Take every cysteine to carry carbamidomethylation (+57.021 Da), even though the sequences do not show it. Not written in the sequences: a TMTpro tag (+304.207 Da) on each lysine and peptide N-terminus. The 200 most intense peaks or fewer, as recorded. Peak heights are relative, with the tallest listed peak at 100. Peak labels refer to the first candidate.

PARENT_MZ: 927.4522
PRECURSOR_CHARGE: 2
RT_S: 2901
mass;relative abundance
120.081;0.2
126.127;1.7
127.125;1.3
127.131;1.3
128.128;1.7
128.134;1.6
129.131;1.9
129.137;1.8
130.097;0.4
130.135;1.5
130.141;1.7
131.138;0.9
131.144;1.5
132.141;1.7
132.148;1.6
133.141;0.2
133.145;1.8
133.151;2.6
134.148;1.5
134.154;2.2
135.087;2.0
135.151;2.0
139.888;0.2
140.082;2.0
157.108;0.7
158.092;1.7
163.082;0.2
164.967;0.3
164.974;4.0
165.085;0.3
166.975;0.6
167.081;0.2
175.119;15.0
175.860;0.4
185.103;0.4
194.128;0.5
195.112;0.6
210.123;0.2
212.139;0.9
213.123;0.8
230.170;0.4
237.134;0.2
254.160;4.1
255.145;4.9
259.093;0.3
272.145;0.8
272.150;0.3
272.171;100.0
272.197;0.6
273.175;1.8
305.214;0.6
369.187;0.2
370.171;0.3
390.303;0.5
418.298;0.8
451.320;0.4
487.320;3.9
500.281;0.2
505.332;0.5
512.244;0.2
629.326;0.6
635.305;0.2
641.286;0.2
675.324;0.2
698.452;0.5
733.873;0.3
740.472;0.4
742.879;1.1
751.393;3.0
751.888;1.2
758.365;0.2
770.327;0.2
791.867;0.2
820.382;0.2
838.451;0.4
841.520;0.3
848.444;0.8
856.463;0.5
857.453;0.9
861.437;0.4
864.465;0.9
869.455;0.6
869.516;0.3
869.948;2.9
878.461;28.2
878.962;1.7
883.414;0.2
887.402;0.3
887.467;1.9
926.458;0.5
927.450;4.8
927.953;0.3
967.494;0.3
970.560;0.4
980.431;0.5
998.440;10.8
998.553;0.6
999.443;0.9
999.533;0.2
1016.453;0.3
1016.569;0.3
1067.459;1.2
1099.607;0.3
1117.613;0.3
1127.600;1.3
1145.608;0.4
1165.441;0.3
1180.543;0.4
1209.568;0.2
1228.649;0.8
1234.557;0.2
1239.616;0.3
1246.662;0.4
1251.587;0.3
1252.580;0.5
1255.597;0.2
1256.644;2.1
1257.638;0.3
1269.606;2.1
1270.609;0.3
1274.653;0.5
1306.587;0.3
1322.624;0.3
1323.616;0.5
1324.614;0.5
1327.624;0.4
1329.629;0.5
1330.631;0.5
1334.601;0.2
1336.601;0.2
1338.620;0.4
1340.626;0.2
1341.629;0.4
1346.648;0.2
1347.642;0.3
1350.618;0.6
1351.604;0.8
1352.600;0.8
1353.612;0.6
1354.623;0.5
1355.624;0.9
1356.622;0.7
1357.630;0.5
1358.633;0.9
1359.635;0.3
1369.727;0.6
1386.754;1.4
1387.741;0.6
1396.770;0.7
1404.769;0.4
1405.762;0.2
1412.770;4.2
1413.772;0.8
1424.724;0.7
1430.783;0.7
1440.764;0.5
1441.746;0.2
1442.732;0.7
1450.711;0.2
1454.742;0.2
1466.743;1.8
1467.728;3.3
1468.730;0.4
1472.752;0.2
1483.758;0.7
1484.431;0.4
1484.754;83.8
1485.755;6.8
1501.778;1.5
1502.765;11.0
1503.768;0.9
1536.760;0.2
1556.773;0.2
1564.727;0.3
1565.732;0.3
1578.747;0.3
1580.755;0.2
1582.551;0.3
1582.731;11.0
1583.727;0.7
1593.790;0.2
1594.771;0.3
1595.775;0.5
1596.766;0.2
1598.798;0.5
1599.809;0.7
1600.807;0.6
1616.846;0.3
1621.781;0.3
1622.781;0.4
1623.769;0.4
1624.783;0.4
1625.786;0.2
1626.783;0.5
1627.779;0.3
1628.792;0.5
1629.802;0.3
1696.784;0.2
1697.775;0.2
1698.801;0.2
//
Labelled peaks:
175.119 y1
272.171 y2
500.281 y4
629.326 y5
758.365 y6
887.402 y7
1016.453 y8
1269.606 y10
635.305 y10 2+
418.298 b1
838.451 b4
967.494 b5
1582.731 b10
791.867 b10 2+
157.108 y1-H2O
158.092 y1-NH3
254.160 y2-H2O
255.145 y2-NH3
369.187 y3-H2O
370.171 y3-NH3
998.440 y8-H2O
1251.587 y10-H2O
1252.580 y10-NH3
1338.620 y11-H3PO4
487.320 b2-H3PO4
740.472 b4-H3PO4
869.516 b5-H3PO4
998.553 b6-H3PO4
1127.600 b7-H3PO4
1256.644 b8-H3PO4
1336.601 b8-H2O
1369.727 b9-H3PO4
1484.754 b10-H3PO4
1564.727 b10-H2O
742.879 b10-H3PO4 2+
390.303 a1
878.461 p-H3PO4 2+
927.450 p 2+
259.093 int(EE)
512.244 int(PREE)
641.286 int(PREEE)
770.327 int(PREEEE)
305.214 intact tag
126.127 reporter ion
127.125 reporter ion
127.131 reporter ion
128.128 reporter ion
128.134 reporter ion
129.131 reporter ion
129.137 reporter ion
130.135 reporter ion
130.141 reporter ion
131.138 reporter ion
131.144 reporter ion
132.141 reporter ion
132.148 reporter ion
133.141 reporter ion
133.145 reporter ion
133.151 reporter ion
134.148 reporter ion
134.154 reporter ion
135.151 reporter ion
273.175 y2 iso1
878.962 p-H3PO4 2+ iso1
927.953 p 2+ iso1
999.443 y8-H2O iso1
1257.638 b8-H3PO4 iso1
1270.609 y10 iso1
1485.755 b10-H3PO4 iso1
1565.732 b10-H2O iso1
1583.727 b10 iso1
Suggested sequence: LS(+79.97)PREEEELDPR
Probability: 99%
Also possible: n/a
Chemical formula: C69[13C]7H126N19[15N]2O30P; Precursor error: +0.3 ppm; Share of listed intensity explained: 78%; Cleavages seen: 9 of 11; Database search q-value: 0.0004; Protein: SH3 domain-binding protein 5-like (SH3BP5L, Q7L8J4)

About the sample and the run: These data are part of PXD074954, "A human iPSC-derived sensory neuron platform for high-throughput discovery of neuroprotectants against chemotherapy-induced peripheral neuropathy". The sample originates from Homo sapiens. Recorded for this sample: run type: fraction series; extract: Fe-NTA phosphopeptide enrichment; fraction: 17. Proteolysis: trypsin. Fragment spectra were generated by HCD and measured on Orbitrap Ascend.